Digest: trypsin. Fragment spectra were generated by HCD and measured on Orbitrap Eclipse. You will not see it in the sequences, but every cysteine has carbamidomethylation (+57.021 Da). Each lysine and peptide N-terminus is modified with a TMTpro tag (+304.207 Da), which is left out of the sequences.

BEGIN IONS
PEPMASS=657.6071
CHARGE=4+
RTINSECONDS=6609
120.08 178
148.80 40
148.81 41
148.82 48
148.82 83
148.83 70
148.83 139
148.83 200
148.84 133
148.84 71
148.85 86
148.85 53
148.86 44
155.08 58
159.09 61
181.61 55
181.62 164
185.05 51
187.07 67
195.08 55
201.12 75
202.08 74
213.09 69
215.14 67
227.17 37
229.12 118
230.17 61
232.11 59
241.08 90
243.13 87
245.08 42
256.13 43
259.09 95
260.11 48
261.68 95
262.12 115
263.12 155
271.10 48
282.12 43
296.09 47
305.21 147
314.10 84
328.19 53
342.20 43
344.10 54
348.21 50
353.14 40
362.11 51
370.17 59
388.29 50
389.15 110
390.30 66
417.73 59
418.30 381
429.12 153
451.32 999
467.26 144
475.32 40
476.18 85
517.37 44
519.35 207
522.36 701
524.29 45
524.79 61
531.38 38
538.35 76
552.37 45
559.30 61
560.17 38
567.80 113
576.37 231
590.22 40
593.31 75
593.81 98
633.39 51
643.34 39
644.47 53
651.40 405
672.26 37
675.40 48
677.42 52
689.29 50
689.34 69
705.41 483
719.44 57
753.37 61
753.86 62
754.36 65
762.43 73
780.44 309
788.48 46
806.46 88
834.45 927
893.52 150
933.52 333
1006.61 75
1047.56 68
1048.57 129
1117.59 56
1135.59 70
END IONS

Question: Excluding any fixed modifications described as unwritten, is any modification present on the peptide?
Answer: Negative.

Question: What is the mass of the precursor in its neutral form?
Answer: Computed: 2626.399 Da. Method: (m/z − 1.00728) × 4.

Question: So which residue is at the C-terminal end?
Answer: Residue: lysine (K).

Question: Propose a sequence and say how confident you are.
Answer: LTGEEVNSCVEVLLEEAK
Certainty: 99%
Runners-up: -

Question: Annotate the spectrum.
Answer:
y1	451.32
y2	522.36
y2 2+	261.68
y3	651.40
y4	780.44
y5	893.52
y6	1006.61
b1	418.30
b2	519.35
b3	576.37
b4	705.41
b5	834.45
b6	933.52
b7	1047.56
y3-H2O	633.39
y4-H2O	762.43
a1	390.30
a4	677.42
a5	806.46
GE internal	187.07
EV-CO internal	201.12
NS internal	202.08
LE-CO internal	215.14
LL internal	227.17
EV internal	229.12
CV-CO internal	232.11
EE-H2O internal	241.08
LE internal	243.13
EE internal	259.09
CV internal	260.11
VEV internal	328.19
EVL internal	342.20
NSC-H2O internal	344.10
NSC internal	362.11
CVE internal	389.15
SCVE internal	476.18
intact tag	305.21